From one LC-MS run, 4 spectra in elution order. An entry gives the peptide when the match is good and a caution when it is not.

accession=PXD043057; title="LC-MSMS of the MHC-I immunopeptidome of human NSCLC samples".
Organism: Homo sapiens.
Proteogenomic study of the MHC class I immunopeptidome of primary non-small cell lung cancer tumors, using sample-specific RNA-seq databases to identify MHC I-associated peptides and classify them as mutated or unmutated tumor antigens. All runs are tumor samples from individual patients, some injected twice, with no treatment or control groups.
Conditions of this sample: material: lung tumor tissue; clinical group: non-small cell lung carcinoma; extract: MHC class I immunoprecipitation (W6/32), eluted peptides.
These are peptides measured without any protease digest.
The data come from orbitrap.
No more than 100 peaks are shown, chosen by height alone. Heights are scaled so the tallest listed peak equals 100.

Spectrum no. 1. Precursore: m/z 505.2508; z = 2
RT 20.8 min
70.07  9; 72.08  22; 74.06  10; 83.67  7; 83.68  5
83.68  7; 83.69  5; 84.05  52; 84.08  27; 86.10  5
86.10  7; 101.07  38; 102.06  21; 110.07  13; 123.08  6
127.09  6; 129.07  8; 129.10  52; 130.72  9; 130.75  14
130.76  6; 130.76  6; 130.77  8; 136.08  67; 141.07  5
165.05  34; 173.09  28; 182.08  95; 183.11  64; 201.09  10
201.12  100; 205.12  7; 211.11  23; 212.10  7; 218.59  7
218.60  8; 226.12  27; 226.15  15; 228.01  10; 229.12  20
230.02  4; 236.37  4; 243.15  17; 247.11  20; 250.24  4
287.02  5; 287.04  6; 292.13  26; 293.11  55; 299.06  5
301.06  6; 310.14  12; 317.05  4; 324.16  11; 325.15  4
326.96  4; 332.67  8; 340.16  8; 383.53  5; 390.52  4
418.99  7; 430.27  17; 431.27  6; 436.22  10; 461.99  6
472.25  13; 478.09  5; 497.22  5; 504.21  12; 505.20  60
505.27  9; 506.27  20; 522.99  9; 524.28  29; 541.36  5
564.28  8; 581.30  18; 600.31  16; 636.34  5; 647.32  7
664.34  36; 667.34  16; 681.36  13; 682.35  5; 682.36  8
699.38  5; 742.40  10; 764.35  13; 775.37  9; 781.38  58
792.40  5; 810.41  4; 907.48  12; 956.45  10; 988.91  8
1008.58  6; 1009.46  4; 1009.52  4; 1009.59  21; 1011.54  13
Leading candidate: EVNKAGTQY (90%)
Monoisotopic mass: 1008.4876 Da
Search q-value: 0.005
Fragment assignments: imm(V) = 72.08; imm(T) = 74.06; imm(E-H2O) = 84.05; imm(K-NH3) = 84.08; imm(Q) = 101.07; a1 = 102.06; imm(Y) = 136.08; y1 = 182.08; a2 = 201.12; b2-H2O = 211.11; b2 = 229.12; y2-H2O = 292.13; y2-NH3 = 293.11; y2 = 310.14; b3-H2O = 325.15; b5-H2O = 524.28; b6-H2O = 581.30; y6 = 667.34; b7-H2O = 682.35; y7-NH3 = 764.35; y7 = 781.38; b8-H2O = 810.41

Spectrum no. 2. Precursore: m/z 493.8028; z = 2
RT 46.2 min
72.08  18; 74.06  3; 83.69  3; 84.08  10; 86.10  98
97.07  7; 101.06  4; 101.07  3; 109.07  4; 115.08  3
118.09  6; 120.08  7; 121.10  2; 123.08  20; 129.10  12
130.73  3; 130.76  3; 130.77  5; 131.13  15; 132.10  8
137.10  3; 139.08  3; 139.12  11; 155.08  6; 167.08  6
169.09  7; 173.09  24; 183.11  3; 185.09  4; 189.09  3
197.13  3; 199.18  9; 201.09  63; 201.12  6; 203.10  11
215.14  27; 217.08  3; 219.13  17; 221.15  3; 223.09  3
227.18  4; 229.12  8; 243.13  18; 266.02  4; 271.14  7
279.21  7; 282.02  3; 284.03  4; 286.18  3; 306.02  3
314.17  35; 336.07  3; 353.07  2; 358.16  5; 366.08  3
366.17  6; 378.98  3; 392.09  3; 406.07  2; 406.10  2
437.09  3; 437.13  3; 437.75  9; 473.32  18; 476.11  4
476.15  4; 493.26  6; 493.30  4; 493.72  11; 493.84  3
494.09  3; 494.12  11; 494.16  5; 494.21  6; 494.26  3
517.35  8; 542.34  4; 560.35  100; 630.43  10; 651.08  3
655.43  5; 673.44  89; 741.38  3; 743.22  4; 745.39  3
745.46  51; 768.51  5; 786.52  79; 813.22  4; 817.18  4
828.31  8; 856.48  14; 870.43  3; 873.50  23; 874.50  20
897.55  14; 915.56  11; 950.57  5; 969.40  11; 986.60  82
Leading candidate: AELLSGRKI (50%); else AELLSGKRL (50%)
Fragment assignments (first sequence): imm(K-NH3) = 84.08; imm(L/I) = 86.10; y1 = 132.10; a2 = 173.09; LS-H2O internal = 183.11; LL-CO internal = 199.18; b2 = 201.09; LS internal = 201.12; EL-CO internal = 215.14; LL internal = 227.18; EL internal = 243.13; a3 = 286.18; b3 = 314.17; y4 = 473.32; y5-H2O = 542.34; y5 = 560.35; y6-H2O = 655.43; y6 = 673.44; y7-H2O = 768.51; y7 = 786.52; y8-H2O = 897.55; y8 = 915.56; precursor = 986.60

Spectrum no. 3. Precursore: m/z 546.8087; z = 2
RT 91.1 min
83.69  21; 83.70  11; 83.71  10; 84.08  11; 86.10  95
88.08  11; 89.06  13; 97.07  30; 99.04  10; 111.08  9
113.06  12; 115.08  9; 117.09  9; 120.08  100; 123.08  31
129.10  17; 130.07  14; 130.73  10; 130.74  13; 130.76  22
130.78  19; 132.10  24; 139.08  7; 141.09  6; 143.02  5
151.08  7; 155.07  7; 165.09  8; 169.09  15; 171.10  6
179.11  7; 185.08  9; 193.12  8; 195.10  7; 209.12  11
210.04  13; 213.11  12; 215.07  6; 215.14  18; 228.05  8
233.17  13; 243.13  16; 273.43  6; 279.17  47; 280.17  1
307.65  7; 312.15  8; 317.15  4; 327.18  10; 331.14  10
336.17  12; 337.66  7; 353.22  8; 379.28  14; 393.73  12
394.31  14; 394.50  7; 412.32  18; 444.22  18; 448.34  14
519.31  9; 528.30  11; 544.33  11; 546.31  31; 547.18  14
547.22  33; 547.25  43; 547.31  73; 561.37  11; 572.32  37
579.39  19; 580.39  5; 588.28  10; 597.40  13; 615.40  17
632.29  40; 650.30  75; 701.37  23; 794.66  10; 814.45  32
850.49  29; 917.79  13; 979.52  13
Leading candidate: IEKSGWLFI (80%); else another sequence or form (20%)
Fragment assignments: imm(K-NH3) = 84.08; imm(L/I) = 86.10; imm(F) = 120.08; y1 = 132.10; a2 = 215.14; b2 = 243.13; y2 = 279.17; y2 13C = 280.17; SGW internal = 331.14; b3-H2O = 353.22; SGWL internal = 444.22; b6 = 701.37; b7 = 814.45; y7 = 850.49; y8 = 979.52

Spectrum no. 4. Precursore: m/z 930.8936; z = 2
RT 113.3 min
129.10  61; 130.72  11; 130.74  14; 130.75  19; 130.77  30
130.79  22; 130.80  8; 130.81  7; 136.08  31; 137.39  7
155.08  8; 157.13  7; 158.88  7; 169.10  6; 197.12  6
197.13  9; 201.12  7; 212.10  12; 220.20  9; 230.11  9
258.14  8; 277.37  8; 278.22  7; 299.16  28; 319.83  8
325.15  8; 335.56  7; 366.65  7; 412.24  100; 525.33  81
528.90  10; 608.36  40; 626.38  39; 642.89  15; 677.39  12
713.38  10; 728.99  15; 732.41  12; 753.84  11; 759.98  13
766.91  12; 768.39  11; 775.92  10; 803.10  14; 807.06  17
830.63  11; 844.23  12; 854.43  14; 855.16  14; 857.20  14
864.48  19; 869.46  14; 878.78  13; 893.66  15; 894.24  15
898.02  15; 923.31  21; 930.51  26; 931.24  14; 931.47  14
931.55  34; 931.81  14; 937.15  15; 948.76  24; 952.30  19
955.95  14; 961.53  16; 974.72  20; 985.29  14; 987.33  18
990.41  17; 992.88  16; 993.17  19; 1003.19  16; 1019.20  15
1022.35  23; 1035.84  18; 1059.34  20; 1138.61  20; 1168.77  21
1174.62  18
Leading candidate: no reliable match